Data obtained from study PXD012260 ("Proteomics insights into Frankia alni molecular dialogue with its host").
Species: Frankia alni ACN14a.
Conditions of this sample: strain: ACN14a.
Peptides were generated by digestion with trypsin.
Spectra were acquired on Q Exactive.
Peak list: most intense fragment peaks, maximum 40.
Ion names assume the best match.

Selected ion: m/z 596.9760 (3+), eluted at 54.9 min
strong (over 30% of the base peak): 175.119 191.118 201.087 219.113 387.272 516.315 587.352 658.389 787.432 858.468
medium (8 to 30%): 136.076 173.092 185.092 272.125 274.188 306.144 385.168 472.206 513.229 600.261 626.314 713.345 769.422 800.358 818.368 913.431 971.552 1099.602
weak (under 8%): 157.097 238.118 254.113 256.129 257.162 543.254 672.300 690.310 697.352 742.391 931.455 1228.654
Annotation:
y1	175.119
y2	274.188
y3	387.272
y4	516.315
y5	587.352
y6	658.389
y7	787.432
y8	858.468
y9	971.552
y10	1099.602
y11	1228.654
y14^2	742.391
b2	219.113
b3	306.144
b7	690.310
b8	818.368
b9	931.455
y2-NH3	257.162
y7-H2O	769.422
b6-H2O	543.254
b7-H2O	672.300
b8-H2O	800.358
a2	191.118
int. SP-CO	157.097
int. AE-CO	173.092
int. SP	185.092
int. AE	201.087
int. PSA-H2O	238.118
int. SPS-H2O	254.113
int. PSA	256.129
int. SPS	272.125
int. PSAEQ	513.229
int. PSAEQL	626.314
Top candidate: AFSPSAEQLAEAAEIVR
Estimated confidence: 0.99
Next best: none in contention
PTMs: none
Molecular formula: C78H125N21O27
Theoretical neutral mass: 1787.9054 Da
Cleavages seen: 13 of 16
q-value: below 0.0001
Source protein: Citrate lyase beta subunit (citE, Q0REF5)
Protein positions: 219-235
Observed mass: 1787.906 Da
Stretches of unproven order: A1-F2, P4-A6